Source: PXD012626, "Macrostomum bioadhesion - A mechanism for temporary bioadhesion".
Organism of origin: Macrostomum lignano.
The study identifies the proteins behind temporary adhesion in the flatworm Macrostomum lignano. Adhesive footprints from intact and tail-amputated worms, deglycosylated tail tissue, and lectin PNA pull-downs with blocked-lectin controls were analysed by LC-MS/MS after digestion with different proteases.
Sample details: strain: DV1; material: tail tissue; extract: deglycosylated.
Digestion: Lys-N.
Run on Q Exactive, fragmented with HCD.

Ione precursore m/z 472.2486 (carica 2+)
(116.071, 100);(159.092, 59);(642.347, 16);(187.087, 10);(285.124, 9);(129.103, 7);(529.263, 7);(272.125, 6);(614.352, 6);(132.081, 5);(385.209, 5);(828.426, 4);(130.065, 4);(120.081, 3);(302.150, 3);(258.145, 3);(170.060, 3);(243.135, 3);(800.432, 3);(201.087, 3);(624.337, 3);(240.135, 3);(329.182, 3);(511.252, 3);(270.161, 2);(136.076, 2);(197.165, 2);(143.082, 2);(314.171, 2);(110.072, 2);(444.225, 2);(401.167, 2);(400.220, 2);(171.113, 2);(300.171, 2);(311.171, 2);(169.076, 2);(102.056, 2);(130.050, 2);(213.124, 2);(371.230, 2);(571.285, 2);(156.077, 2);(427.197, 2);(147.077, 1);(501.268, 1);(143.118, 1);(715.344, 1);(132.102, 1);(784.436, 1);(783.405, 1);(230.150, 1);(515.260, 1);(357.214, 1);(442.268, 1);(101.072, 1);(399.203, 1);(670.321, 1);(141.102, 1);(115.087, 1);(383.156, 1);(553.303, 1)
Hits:
#1 KEAAELWP, 99%
Formula: C44H66N10O13 | Intensity explained: 74% | Bond coverage: 6 of 7 | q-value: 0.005 | Stretches of unproven order: K1-E2
Labelled peaks: imm. E (102.056), int(AA-CO) (115.087), y1 (116.071), int(AA) (143.082), imm. W (159.092), int(EA) (201.087), a2 (230.150), b2-H2O (240.135), int(EL) (243.135), b2 (258.145), int(EAA) (272.125), int(LW) (300.171), y2 (302.150), b3-H2O (311.171), int(AEL) (314.171), b3 (329.182), int(AAEL) (385.209), b4 (400.220), int(EAAE) (401.167), a5 (501.268), b5-H2O (511.252), b5 (529.263), a6 (614.352), b6-H2O (624.337), b6 (642.347), a7 (800.432), b7 (828.426)